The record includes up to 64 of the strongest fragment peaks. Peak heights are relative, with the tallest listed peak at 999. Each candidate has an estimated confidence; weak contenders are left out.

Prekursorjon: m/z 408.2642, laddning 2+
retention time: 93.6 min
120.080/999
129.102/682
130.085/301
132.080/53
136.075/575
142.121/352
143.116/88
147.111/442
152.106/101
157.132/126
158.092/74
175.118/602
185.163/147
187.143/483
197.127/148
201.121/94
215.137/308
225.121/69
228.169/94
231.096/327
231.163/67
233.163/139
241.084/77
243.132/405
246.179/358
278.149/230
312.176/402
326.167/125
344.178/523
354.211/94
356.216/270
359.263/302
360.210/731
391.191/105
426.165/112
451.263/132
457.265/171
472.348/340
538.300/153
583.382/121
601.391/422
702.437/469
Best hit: LTELLVK
Assignment confidence: high
PTMs: none
Calculated mass: 814.5164 Da
Bond coverage: 6 of 6
Species: Homo sapiens
Measured neutral mass: 814.514 Da
Peak assignments: y1-H2O (129.102) | y1-NH3 (130.085) | y1 (147.111) | a2 (187.143) | b2-H2O (197.127) | b2 (215.137) | y2-H2O (228.169) | y2 (246.179) | b3-H2O (326.167) | b3 (344.178) | internal-ELL (356.216) | y3 (359.263) | b4 (457.265) | y4 (472.348) | y5-H2O (583.382) | y5 (601.391) | y6 (702.437)

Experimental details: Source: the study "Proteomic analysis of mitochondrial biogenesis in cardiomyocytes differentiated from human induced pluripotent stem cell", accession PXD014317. Organisms in this study: Homo sapiens and Mus musculus. Sample conditions: material: iPSC-derived cardiomyocytes; time: day 115 of differentiation; extract: mitochondria-enriched protein extract. Proteins were subjected to digestion with trypsin. The peptides were measured on Q Exactive.